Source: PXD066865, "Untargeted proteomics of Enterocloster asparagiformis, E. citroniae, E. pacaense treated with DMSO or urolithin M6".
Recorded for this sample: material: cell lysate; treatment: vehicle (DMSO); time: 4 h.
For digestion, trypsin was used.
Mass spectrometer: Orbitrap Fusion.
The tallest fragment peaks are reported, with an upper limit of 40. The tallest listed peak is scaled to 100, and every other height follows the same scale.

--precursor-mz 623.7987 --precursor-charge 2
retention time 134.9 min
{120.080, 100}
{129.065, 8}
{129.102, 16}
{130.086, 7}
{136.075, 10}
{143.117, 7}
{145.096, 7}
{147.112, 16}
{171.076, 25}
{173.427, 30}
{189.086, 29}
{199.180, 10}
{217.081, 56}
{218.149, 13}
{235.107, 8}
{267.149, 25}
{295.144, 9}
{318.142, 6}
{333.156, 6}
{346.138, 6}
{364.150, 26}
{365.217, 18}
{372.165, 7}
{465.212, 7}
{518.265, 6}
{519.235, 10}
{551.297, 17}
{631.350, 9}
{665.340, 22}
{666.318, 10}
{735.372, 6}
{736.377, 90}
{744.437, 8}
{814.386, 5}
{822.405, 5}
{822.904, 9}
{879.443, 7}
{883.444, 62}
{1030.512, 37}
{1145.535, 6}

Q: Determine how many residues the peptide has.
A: 10 residues in total.

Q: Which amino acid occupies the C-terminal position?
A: The residue is lysine (K).

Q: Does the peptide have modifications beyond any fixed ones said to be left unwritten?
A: No, there is none to report.

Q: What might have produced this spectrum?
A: TDFFANWFAK (0.99)

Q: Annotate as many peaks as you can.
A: 120.080: F immonium, 129.102: y1-H2O+, 130.086: y1-NH3+, 147.112: y1+, 189.086: a2+, 217.081: b2+, 218.149: y2+, 267.149: FF-CO internal, 295.144: FF internal, 333.156: FAN internal, 346.138: b3-H2O+, 364.150: b3+, 365.217: y3+, 372.165: ANW internal, 519.235: FANW internal, 551.297: y4+, 665.340: y5+, 736.377: y6+, 883.444: y7+, 1030.512: y8+, 1145.535: y9+

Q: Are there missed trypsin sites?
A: Count: 0.

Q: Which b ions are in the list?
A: b2 and b3.

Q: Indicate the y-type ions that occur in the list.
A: y1, y2, y3, y4, y5, y6, y7, y8 and y9.

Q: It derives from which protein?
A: Protein translocase subunit SecY (secY, C0CVG7, [Clostridium] asparagiforme), residues 41 to 50.